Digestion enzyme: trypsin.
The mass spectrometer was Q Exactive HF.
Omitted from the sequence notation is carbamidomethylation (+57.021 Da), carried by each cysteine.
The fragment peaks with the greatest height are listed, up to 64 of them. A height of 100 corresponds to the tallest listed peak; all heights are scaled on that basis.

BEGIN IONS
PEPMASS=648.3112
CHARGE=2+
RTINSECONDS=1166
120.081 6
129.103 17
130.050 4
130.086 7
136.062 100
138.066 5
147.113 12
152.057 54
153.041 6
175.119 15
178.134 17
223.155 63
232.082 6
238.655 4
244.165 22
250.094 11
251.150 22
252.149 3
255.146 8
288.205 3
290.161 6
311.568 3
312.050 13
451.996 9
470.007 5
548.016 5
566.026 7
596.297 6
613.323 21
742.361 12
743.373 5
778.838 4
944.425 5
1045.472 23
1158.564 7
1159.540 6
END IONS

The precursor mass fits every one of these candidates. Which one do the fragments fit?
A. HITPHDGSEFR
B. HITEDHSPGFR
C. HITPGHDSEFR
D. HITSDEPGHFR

D fits best. Matched ions (b and y): 5 for A, 5 for B, 5 for C and 7 for D.

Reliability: secure
Annotation:
120.081 imm. F
175.119 y1
223.155 a2
251.150 b2
596.297 y5-NH3
613.323 y5
742.361 y6
944.425 y8
1045.472 y9
1158.564 y10